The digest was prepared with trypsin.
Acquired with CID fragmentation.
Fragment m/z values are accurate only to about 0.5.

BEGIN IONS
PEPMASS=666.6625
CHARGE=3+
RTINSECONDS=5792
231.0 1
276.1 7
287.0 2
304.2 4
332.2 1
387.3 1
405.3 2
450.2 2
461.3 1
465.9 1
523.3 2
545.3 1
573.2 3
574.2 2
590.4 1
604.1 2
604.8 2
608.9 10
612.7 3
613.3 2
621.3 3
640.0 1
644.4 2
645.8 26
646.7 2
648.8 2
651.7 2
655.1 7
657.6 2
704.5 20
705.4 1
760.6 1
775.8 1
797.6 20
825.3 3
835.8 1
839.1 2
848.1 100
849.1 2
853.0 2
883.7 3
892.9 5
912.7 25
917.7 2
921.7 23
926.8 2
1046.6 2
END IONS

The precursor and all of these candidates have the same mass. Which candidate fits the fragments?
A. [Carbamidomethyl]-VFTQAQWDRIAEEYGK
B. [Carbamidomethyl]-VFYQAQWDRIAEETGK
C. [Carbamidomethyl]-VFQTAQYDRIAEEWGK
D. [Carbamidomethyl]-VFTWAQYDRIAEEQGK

Answer: D

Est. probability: 0.85
Fragment assignments:
a2	276.1
b2	304.2
b3	405.3
y10²⁺	604.8
y15-H2O³⁺	608.9
b9²⁺	612.7
y12²⁺	704.5
y13²⁺	797.6
y14²⁺	848.1
y15-H2O²⁺	912.7
y15²⁺	921.7